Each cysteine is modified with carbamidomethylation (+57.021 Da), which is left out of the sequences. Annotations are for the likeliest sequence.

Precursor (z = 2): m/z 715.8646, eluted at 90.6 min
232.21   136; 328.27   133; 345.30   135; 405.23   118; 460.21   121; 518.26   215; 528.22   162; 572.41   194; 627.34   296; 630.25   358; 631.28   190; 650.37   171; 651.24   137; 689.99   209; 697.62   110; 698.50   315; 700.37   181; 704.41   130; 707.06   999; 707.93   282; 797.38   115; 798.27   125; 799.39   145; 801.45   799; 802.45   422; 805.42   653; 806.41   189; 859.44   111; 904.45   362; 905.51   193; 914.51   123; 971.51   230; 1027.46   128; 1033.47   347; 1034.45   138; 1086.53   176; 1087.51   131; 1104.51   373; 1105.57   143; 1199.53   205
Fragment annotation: y2+ 232.21, y5+ 572.41, y6+ 700.37, y7+ 801.45, y8+ 914.51, y9+ 971.51, y10+ 1086.53, b5+ 460.21, b7+ 630.25, b9+ 859.44, b12+ 1199.53, y3-NH3+ 328.27, y3+ or b4+ 345.30, precursor-H2O++ 707.06, b7+ 13C 631.28, y7+ 13C 802.45, y10+ 13C 1087.51
Assignment: ASDAN[+0.9840]GITQNLLGR, probability 0.95
PTMs: deamidation on N5
Elemental formula: C58H99N19O23
Theoretical neutral mass: 1429.7161 Da
Precursor mass error: -1.0 ppm
Share of listed intensity explained: 48%
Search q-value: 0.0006
Neutral mass: 1429.715 Da
Order taken from the database: A1-A4, N10-L12, G13-R14

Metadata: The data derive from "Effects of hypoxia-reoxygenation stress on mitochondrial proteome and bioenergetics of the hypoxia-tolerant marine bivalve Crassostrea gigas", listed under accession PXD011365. Sample origin: Magallana gigas. Recorded for this sample: material: gill mitochondria; extract: phosphoprotein-enriched mitochondrial proteins. The protease here was trypsin. The fragmentation method was CID. The fragment scans are low resolution (about ±0.5 m/z).